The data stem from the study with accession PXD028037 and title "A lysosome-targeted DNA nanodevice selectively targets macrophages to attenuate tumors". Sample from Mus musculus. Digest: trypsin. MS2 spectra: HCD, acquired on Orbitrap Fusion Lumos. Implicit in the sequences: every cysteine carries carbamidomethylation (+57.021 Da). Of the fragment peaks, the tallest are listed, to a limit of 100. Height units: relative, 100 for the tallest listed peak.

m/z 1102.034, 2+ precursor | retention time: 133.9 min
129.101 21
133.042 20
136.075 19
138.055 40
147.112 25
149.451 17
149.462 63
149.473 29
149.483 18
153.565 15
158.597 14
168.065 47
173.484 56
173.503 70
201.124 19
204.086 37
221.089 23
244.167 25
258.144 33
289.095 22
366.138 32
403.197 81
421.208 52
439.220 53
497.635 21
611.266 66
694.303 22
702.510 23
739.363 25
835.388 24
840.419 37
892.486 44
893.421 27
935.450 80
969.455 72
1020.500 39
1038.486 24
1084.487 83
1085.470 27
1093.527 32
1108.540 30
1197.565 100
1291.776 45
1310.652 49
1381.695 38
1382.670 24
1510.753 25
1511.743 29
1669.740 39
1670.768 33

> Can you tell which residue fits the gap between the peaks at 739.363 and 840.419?
Gap of 101.056 observed, consistent with residue mass 101.048 for threonine (T).

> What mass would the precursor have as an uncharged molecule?
The value is 2202.053 Da, the product of (m/z − 1.00728) and 2.

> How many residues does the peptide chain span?
Number of residues: 19.

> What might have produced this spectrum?
1. YGISLCQAILDETKGDYEK, 0.99

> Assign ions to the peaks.
147.112 y1+; 439.220 y3+; 611.266 y5+; 739.363 y6+; 840.419 y7+; 969.455 y8+; 1084.487 y9+; 1197.565 y10+; 1310.652 y11+; 1381.695 y12+; 835.388 y14++; 935.450 y16++; 1020.500 y18++; 221.089 b2+; 421.208 b4+; 893.421 b8+; 129.101 y1-H2O+; 258.144 y2-H2O+; 403.197 b4-H2O+; 1093.527 precursor-NH3++; 201.124 internal IS; 289.095 internal CQ; 133.042 Imm-C(cam); 136.075 Imm-Y

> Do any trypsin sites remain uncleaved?
missed=1; after K14.

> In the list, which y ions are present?
y1, y3, y5, y6, y7, y8, y9, y10, y11, y12, y14, y16 and y18.

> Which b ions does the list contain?
b2, b4 and b8.

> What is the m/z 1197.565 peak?
m/z 1197.565: y10+, the last 10 residues (LDETKGDYEK), charge 1+.